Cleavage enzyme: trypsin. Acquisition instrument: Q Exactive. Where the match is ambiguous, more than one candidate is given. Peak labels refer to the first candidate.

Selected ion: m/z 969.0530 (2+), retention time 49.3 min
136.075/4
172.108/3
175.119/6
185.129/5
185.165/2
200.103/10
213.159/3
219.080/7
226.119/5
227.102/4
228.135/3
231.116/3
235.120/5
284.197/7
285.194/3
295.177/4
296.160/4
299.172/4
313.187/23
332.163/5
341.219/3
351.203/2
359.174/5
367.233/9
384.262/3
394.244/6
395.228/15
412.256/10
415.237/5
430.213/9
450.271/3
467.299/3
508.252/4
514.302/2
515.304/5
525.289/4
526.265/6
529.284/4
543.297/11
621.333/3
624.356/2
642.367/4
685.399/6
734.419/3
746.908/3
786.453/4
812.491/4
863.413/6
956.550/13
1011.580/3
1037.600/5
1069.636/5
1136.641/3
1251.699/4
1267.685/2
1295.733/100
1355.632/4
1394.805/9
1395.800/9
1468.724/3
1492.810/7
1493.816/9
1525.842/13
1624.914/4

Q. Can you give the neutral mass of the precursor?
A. Mass (neutral) 1936.091 Da, computed as (m/z − 1.00728) × 2.

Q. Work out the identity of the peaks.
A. y1 = 175.119, y6 = 685.399, y7 = 786.453, y9 = 956.550, y10 = 1069.636, y12 = 1295.733, y13 = 1394.805, y14 = 1525.842, y15 = 1624.914, b2 = 200.103, b3 = 313.187, b4 = 412.256, b5 = 543.297, b6 = 642.367, b3-18 = 295.177, b3-17 = 296.160, b4-18 = 394.244, b4-17 = 395.228, b5-18 = 525.289, b5-17 = 526.265, b6-18 = 624.356, a2 = 172.108, a3 = 285.194, a4 = 384.262, a5 = 515.304, int(AL) = 185.129, int(LV-28) = 185.165, int(LV) = 213.159, int(PQ) = 226.119, int(PE) = 227.102, int(VM) = 231.116, int(ALV) = 284.197, int(ALVM) = 415.237, y13 isotope = 1395.800

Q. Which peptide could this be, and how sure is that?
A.
- QALVMVPEIGLTPQTIAR | probable
Another precursor seems to contribute: EGIHALLVPSADPHLSEYLPGYWQGR, 3+, precursor 969.16. Ions: b5 = 508.252, b6 = 621.333, b7 = 734.419, y7 = 863.413, y11 = 1355.632, y12 = 1468.724